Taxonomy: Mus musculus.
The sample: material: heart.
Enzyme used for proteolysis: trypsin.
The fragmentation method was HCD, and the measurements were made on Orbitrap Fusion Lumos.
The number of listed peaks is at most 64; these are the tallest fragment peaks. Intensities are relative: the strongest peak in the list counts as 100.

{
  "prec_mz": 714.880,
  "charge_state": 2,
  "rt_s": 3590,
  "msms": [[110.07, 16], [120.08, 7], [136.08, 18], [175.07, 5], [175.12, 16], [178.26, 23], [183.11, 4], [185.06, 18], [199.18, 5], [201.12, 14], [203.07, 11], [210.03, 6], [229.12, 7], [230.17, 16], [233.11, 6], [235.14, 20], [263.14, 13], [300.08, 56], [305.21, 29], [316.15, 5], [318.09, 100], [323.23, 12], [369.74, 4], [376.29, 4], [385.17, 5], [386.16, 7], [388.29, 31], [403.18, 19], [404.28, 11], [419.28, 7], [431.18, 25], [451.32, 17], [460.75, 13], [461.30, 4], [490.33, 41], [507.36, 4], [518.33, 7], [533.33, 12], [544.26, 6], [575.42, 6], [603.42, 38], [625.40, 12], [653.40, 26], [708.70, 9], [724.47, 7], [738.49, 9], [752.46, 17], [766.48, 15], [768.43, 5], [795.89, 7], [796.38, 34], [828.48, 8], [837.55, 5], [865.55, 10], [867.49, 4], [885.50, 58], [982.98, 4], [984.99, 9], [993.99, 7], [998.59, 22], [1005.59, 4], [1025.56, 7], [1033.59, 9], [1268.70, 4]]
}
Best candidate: DSDILGK[TMTpro]YVD
Confidence in the match: firm
Next best: none
PTMs: a TMTpro tag on K7
Formula: C57[13C]7H102N12[15N]2O22
Cleavages seen: 7 of 9
Annotated peaks: y_2 (233.11), y_4 (828.48), y_5 (885.50), y_6 (998.59), b_2 (203.07), b_3 (318.09), b_4 (431.18), b_5 (544.26), b_7 (1033.59), y_5-H2O (867.49), b_2-H2O (185.06), b_3-H2O (300.08), a_2 (175.07), a_4 (403.18), a_7 (1005.59), SDI internal (316.15), LGK[TMTpro] internal (603.42), GK[TMTpro]Y internal (653.40), GK[TMTpro]YV internal (752.46), LGK[TMTpro]Y internal (766.48), imm Y (136.08), intact tag (305.21)